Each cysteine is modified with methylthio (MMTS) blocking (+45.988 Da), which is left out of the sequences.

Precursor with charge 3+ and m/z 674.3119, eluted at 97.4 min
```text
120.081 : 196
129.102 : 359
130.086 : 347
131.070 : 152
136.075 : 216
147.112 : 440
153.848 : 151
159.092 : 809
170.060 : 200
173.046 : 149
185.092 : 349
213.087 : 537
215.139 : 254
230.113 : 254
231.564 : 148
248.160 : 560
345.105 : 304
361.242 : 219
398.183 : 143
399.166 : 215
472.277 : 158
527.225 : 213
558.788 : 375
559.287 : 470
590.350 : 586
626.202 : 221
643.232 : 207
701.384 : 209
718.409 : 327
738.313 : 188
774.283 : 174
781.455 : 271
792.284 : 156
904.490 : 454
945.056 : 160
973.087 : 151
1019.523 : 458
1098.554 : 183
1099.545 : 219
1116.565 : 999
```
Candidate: GTDNDAMSLPDWQTQLTK
Assignment confidence: 0.98
Alternatives: none
Modified residues: none
Precursor mass error: -3.4 ppm
Matched intensity: 78%
Bond coverage: 9 of 17
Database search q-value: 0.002
Interpreted peaks: 129.102 y1-H2O; 130.086 y1-NH3; 147.112 y1; 159.092 imm(W); 185.092 int(PD-CO); 213.087 int(PD); 215.139 int(LT); 230.113 int(QT); 248.160 y2; 345.105 int(DND); 361.242 y3; 399.166 int(PDW); 472.277 y4-NH3; 527.225 int(PDWQ); 558.788 y9++; 559.287 y9++ isotope; 590.350 y5; 701.384 y6-NH3; 718.409 y6; 792.284 b8; 904.490 y7; 1019.523 y8; 1098.554 y9-H2O; 1099.545 y9-NH3; 1116.565 y9

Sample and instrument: The sample originates from Marchantia polymorpha. Digestion: trypsin. The instrument was Orbitrap Exploris 480, and the fragmentation method was HCD.